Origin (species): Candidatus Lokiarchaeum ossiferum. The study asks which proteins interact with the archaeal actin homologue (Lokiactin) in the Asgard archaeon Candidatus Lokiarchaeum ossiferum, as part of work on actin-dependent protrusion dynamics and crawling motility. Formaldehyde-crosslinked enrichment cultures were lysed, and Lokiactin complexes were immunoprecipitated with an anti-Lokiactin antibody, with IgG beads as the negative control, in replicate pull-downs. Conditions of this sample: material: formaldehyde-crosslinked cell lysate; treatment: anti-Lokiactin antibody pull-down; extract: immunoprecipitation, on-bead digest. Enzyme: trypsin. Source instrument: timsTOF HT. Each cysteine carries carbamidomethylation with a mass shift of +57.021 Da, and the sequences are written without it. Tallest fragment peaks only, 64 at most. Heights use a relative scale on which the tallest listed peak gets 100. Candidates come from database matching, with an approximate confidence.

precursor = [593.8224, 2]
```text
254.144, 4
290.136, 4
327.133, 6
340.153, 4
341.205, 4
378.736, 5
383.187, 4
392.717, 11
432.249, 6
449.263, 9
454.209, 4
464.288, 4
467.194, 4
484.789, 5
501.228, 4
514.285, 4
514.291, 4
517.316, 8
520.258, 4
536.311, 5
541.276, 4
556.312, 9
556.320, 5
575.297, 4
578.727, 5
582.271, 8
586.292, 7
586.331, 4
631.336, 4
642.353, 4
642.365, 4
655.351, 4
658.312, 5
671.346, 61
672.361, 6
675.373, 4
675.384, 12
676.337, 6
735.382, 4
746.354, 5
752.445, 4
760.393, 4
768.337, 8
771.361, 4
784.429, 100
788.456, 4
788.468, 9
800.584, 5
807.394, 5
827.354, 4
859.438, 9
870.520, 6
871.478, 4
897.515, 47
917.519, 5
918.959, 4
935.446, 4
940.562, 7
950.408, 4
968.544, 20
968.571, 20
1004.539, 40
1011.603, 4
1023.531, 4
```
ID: [+43.0058]-RLTAADIIAAE - fair
Labelled peaks: y3 at 290.136 | b7^2+ at 392.717 | b8^2+ at 449.263 | b9^2+ at 484.789 | b5 at 556.320 | y6 at 631.336 | b6 at 671.346 | b7 at 784.429 | b8 at 897.515 | a9 at 940.562 | b9 at 968.544